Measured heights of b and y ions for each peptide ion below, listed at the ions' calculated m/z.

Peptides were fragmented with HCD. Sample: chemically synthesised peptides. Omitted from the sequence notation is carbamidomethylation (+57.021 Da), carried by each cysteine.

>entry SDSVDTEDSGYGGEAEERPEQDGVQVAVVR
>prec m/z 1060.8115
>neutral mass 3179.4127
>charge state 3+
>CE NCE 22
175.119=9(y1) 203.066=11(b2) 274.187=7(y2) 290.098=26(b3) 389.167=23(b4) 444.293=10(y4) 504.194=33(b5) 543.361=6(y5) 605.241=21(b6) 648.849=12(y12^2)
671.420=8(y6) 726.900=28(y13^2) 734.284=25(b7) 791.421=20(y14^2) 827.510=16(y8) 849.311=23(b8) 855.942=23(y15^2) 891.461=30(y16^2) 936.343=14(b9) 942.537=6(y9)
942.872=9(b18^2) 955.982=5(y17^2) 984.493=32(y18^2) 1013.003=100(y19^2) 1094.535=23(y20^2) 1123.046=55(y21^2) 1156.428=19(b11) 1166.562=48(y22^2) 1177.462=3(b22^2) 1213.449=5(b12)
1224.075=68(y23^2) 1288.597=31(y24^2) 1296.691=10(y12) 1339.120=38(y25^2) 1396.634=42(y26^2) 1399.513=8(b14) 1599.593=4(b16) 1884.737=5(b18)

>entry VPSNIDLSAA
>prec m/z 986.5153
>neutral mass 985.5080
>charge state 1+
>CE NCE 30
197.128=18(b2) 284.160=7(b3) 398.203=71(b4) 511.287=69(b5) 626.314=100(b6) 739.398=30(b7) 826.430=17(b8) 887.447=27(y9) 897.468=15(b9)

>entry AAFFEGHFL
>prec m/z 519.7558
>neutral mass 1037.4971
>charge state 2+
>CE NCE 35
132.102=30(y1) 143.081=50(b2) 279.170=14(y2) 290.150=29(b3) 416.229=36(y3) 473.251=45(y4) 602.293=76(y5) 749.362=100(y6) 896.430=26(y7) 967.467=11(y8)

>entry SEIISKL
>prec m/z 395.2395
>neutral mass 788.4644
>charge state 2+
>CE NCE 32
132.102=10(y1) 217.082=100(b2) 230.660=2(y4^2) 260.197=50(y2) 287.202=3(y5^2) 330.166=11(b3) 347.229=96(y3) 460.313=52(y4) 573.397=33(y5) 702.440=2(y6)

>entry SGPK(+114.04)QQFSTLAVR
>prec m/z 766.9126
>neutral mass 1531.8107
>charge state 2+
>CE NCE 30
175.119=11(y1) 242.114=2(b3) 274.187=6(y2) 345.224=12(y3) 458.309=5(y4) 484.251=15(b4) 525.291=2(y9^2) 559.356=8(y5) 612.310=8(b5) 646.388=25(y6)
694.886=100(y11^2) 723.397=10(y12^2) 740.369=4(b6) 793.457=31(y7) 887.437=4(b7) 921.515=44(y8) 1049.574=49(y9) 1188.601=1(b10) 1291.712=6(y10) 1358.706=1(b12)

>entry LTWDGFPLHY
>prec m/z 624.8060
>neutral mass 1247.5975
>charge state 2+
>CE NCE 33
182.081=8(y1) 215.139=36(b2) 319.140=91(y2) 432.224=5(y3) 529.277=100(y4) 676.345=19(y5) 733.367=61(y6) 848.394=84(y7) 1034.473=59(y8) 1135.521=16(y9)

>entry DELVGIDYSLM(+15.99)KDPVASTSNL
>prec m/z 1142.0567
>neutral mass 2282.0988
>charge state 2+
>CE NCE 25
245.077=37(b2) 246.145=32(y2) 333.177=26(y3) 358.161=100(b3) 434.225=37(y4) 457.229=53(b4) 514.251=53(b5) 521.257=63(y5) 592.294=84(y6) 627.335=47(b6)
742.362=11(b7) 748.353=11(b13^2) 771.379=5(y14^2) 788.415=58(y8) 796.879=21(b14^2) 846.413=26(b15^2) 881.932=42(b16^2) 903.442=16(y9) 905.425=21(b8) 913.946=11(y17^2)
925.448=16(b17^2) 963.480=11(y18^2) 975.972=5(b18^2) 992.457=16(b9) 1019.488=5(b19^2) 1020.022=11(y19^2) 1031.537=26(y10) 1076.509=16(b20^2) 1105.541=5(b10) 1178.572=21(y11)
1252.577=11(b11) 1291.656=5(y12) 1378.688=16(y13) 1495.698=21(b13)

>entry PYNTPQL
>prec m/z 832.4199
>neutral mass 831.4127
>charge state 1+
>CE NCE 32
260.160=12(y2) 261.123=8(b2) 357.213=100(y3) 375.166=26(b3) 476.214=63(b4) 573.267=7(b5) 701.325=7(b6)

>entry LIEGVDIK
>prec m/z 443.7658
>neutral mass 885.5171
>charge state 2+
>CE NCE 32
147.113=36(y1) 227.175=31(b2) 260.197=59(y2) 356.218=1(b3) 375.224=25(y3) 474.292=5(y4) 531.314=38(y5) 627.335=3(b6) 660.356=100(y6) 773.440=27(y7)

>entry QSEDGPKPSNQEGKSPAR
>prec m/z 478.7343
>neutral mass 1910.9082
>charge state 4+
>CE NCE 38
172.108=6(y3^2) 175.119=24(y1) 215.624=3(y4^2) 216.098=2(b2) 246.156=4(y2) 279.672=3(y5^2) 308.182=9(y6^2) 343.209=48(y3) 372.704=2(y7^2) 390.867=3(y11^3)
430.241=100(y4) 436.733=2(y8^2) 465.916=1(y13^3) 484.923=14(y14^3) 493.754=9(y9^2) 520.736=3(b10^2) 523.266=8(y15^3) 537.270=14(y10^2) 558.336=16(y5) 566.280=2(y16^3)
585.797=60(y11^2) 595.290=4(y17^3) 615.357=81(y6) 649.844=5(y12^2) 698.371=2(y13^2) 726.881=3(y14^2) 744.400=32(y7) 872.458=8(y8) 986.501=5(y9) 1040.464=1(b10)
1073.533=7(y10) 1170.586=6(y11)

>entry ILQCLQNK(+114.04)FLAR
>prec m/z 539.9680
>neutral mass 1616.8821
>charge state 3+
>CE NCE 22
175.119=3(y1) 227.175=28(b2) 246.156=4(y2) 355.234=6(b3) 359.240=8(y3) 374.727=3(y5^2) 431.748=7(y6^2) 495.778=4(y7^2) 506.309=19(y4) 515.265=4(b4)
552.320=5(y8^2) 556.798=6(b8^2) 628.349=3(b5) 630.332=1(b9^2) 632.335=27(y9^2) 696.364=100(y10^2) 748.446=3(y5) 752.906=51(y11^2) 756.407=4(b6) 862.489=6(y6)
870.450=2(b7) 990.548=2(y7)

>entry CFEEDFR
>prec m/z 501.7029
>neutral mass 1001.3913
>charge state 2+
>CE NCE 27
175.119=6(y1) 308.106=23(b2) 322.187=61(y2) 421.688=3(y6^2) 437.149=11(b3) 437.214=14(y3) 566.257=32(y4) 681.218=5(b5) 695.299=100(y5) 842.368=22(y6)